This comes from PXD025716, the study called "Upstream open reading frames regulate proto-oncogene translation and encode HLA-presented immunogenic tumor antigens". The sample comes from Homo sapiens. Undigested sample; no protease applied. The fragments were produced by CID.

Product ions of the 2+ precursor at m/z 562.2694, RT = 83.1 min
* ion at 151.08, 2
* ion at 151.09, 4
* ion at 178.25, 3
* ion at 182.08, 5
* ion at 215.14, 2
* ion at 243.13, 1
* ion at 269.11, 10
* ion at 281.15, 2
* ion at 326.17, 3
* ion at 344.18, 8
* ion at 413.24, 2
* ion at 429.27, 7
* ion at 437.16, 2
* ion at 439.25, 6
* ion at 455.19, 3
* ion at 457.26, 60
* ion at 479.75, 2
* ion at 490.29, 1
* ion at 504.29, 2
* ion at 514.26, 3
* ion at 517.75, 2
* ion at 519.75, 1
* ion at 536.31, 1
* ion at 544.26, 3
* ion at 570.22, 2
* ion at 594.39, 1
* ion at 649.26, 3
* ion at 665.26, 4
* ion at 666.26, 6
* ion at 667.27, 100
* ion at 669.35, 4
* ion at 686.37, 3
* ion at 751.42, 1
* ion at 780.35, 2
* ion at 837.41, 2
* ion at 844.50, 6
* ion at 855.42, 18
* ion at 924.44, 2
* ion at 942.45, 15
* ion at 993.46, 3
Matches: {"LTELPDWSY": "99%"}
Error: +0.8 ppm
Bond coverage: 7 of 8
Residues whose order the peaks leave open: L1-T2
Ions assigned:
* ion at 151.08, 2 ?
* ion at 151.09, 4 ?
* ion at 178.25, 3 ?
* ion at 182.08, 5 y1
* ion at 215.14, 2 b2
* ion at 243.13, 1 internal EL
* ion at 269.11, 10 y2
* ion at 281.15, 2 ?
* ion at 326.17, 3 b3-H2O
* ion at 344.18, 8 b3
* ion at 413.24, 2 ?
* ion at 429.27, 7 a4
* ion at 437.16, 2 ?
* ion at 439.25, 6 b4-H2O
* ion at 455.19, 3 y3
* ion at 457.26, 60 b4
* ion at 479.75, 2 ?
* ion at 490.29, 1 ?
* ion at 504.29, 2 ?
* ion at 514.26, 3 ?
* ion at 517.75, 2 ?
* ion at 519.75, 1 ?
* ion at 536.31, 1 b5-H2O
* ion at 544.26, 3 ?
* ion at 570.22, 2 y4
* ion at 594.39, 1 ?
* ion at 649.26, 3 y5-H2O
* ion at 665.26, 4 ?
* ion at 666.26, 6 ?
* ion at 667.27, 100 y5
* ion at 669.35, 4 b6
* ion at 686.37, 3 ?
* ion at 751.42, 1 ?
* ion at 780.35, 2 y6
* ion at 837.41, 2 b7-H2O
* ion at 844.50, 6 ?
* ion at 855.42, 18 b7
* ion at 924.44, 2 b8-H2O
* ion at 942.45, 15 b8
* ion at 993.46, 3 ?